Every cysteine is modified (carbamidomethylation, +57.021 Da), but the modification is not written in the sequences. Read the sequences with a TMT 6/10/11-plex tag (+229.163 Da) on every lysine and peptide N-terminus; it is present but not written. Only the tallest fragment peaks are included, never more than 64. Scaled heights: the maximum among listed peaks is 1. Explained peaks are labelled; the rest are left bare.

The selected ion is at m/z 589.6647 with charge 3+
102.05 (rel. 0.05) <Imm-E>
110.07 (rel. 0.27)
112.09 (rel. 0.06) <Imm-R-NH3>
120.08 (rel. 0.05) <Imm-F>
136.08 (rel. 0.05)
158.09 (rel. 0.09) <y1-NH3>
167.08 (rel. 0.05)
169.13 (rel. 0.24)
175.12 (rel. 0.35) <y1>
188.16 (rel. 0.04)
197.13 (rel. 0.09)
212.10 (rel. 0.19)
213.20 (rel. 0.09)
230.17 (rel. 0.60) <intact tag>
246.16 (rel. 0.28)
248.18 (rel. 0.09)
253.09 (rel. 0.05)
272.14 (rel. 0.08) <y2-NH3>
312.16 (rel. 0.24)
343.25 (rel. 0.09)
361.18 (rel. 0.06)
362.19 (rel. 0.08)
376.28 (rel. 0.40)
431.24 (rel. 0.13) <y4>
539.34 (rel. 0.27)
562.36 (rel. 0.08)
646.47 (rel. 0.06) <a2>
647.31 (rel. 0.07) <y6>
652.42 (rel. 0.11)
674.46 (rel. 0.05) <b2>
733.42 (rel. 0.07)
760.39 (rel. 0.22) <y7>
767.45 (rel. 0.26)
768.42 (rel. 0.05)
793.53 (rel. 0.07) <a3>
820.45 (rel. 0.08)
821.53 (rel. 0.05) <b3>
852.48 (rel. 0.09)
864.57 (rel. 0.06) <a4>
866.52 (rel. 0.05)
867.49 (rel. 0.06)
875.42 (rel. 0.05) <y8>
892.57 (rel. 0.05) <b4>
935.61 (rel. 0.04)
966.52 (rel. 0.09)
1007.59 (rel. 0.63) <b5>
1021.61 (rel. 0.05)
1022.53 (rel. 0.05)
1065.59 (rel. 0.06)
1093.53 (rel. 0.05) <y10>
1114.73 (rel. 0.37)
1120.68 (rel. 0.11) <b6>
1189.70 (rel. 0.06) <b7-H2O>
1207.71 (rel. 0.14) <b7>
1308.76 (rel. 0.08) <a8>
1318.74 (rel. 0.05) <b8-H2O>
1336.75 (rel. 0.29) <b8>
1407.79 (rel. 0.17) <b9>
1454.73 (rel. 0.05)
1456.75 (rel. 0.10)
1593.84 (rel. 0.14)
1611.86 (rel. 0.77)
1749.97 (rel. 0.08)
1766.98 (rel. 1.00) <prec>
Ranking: {"SKFADLSEAANR": "99%"}
Modified residues: only the fixed ones
Calculated mass: 1765.9728 Da
Error: -0.3 ppm
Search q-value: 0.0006
From protein: Vimentin (VIM, P08670)
Residues: 293-304
Order not shown by the fragments: S1-K2, A10-N11

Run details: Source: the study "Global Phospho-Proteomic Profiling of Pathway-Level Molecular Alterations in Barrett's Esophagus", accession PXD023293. Organism: Homo sapiens. Recorded for this sample: material: esophageal biopsy; multiplexed: Barrett's esophagus, paired adjacent normal and non-Barrett's control biopsies. The protease here was trypsin. The mass spectrometer used for acquisition was Q Exactive HF-X. Multiply charged fragments may be listed at their singly charged m/z, since the data were charge-deconvoluted.